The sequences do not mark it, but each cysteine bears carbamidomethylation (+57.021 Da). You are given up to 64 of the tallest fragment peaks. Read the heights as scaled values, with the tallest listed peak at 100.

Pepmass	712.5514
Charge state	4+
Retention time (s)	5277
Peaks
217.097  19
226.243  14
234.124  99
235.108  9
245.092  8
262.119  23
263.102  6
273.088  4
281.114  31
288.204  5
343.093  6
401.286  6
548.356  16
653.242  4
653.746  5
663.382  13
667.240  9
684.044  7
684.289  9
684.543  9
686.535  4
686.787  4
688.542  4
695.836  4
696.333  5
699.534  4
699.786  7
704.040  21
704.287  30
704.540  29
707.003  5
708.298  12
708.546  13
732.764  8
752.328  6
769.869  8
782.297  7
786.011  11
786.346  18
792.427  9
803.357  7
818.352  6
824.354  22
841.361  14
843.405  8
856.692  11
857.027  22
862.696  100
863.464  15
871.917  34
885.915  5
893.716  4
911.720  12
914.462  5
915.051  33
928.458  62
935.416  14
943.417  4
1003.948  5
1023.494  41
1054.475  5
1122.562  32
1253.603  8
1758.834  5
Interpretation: NFDDTM[Oxidation]THGGYSDHMVCAEDFIIR, probability 99%
Mods: oxidation on M6 | Chemical formula: C120H175N33O42S3 | Mass error: +1.1 ppm | Explained intensity: 55% | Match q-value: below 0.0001 | Stretches of unproven order: G9-D13, I23-R24
Interpreted peaks: 862.696: y22+++, 234.124: a2, 1023.494: y8, 1122.562: y9, 262.119: b2, 824.354: y21+++, 786.346: y20+++ iso1, 548.356: y4, 863.464: y7, 935.416: y16++, 708.546: precursor-NH3++++ iso1, 663.382: y5, 911.720: y23+++, 708.298: precursor-NH3++++, 786.011: y20+++, 792.427: y6, 235.108: int. FD-CO, 684.289: y23++++ iso1, 684.543: y23++++ iso2, 1253.603: y10, 245.092: b2-NH3, 684.044: y23++++, 401.286: y3, 263.102: int. FD, 752.328: y19+++, 696.333: y11++ iso1, 288.204: y2, 1054.475: y18++, 1003.948: y17++, 695.836: y11++

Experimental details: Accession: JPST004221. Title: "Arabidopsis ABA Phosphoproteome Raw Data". The sample was taken from Arabidopsis thaliana. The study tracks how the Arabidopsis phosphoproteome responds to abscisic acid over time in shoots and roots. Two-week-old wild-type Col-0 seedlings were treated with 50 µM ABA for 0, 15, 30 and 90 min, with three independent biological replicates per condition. Sample conditions: strain: Col-0; genotype: wild type; material: shoot; treatment: abscisic acid (ABA); dose: 50 µM; time: 90 min; extract: phosphopeptide enrichment (HAMMOC). The proteins were cleaved with trypsin. The spectra come from Q Exactive, and fragmentation was by HCD.